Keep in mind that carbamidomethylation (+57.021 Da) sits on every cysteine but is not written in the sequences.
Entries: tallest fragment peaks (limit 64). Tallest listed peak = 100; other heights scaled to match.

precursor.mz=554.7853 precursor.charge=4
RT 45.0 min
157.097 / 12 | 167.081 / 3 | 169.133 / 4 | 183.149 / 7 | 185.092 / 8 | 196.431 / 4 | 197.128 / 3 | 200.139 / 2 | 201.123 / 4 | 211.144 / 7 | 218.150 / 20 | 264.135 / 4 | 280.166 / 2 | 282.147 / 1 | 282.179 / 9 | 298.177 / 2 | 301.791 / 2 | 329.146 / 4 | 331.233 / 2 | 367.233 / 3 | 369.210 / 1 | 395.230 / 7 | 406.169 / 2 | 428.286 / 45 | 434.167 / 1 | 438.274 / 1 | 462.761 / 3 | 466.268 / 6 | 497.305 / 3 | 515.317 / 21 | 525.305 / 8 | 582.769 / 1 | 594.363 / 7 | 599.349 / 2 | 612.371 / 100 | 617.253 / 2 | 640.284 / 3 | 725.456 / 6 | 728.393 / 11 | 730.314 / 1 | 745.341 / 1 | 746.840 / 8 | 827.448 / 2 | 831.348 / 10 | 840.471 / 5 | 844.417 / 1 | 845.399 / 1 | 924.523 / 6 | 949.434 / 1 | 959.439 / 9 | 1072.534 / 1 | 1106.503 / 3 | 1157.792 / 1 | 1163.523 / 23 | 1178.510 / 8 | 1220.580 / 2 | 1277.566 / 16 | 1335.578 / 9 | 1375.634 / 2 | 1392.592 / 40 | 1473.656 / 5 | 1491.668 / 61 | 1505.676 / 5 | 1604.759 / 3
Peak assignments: 157.097 [b2], 167.081 [int(PS-H2O)], 183.149 [int(LP-CO)], 185.092 [int(PS)], 200.139 [y2-H2O], 201.123 [y2-NH3], 211.144 [int(LP)], 218.150 [y2], 264.135 [int(PSP-H2O)], 282.147 [int(PSP)], 282.179 [int(PIA)], 298.177 [y6-NH3 2+], 329.146 [b4], 331.233 [y3], 369.210 [int(SPIA)], 395.230 [int(LPSP)], 428.286 [y4], 466.268 [int(PSPIA)], 497.305 [y5-H2O], 515.317 [y5], 594.363 [y6-H2O], 612.371 [y6], 725.456 [y7], 745.341 [b8-NH3], 840.471 [y8], 1277.566 [b12], 1473.656 [b14-H2O], 1491.668 [b14], 1604.759 [b15]
First choice: VGGN[Deamidated]GFKTRDEDVDLPSPIAK
Posterior probability: 0.95
Elemental formula: C96H154N26O34 | Share of listed intensity explained: 67% | Cleavages seen: 10 of 20 | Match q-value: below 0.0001 | Species: Sordaria macrospora | Residues the ladder does not order: V1-G2, G3-N4, G5-D12, A20-K21

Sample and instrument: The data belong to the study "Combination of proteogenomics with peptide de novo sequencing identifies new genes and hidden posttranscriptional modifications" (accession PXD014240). Organism: Sordaria macrospora. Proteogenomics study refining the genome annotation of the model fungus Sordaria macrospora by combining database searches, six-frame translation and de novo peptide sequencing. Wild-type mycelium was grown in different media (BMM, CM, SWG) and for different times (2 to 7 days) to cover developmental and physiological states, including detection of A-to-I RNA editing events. Mycelium ground in liquid nitrogen, buffer extraction, ethanol precipitation, trypsin or GluC digestion; fractionated peptides on Ultimate 3000 nanoLC with Q Exactive HF, or unfractionated on Orbitrap Fusion Lumos for label-free quantification and PRM; PEAKS searches. Conditions of this sample: strain: R19027 (wild type); genotype: wild type; genome: PRJNA391581; material: mycelium; time: 7 days; medium: BMM liquid medium; method: trypsin digestion, pH 8. The enzyme used for digestion was trypsin.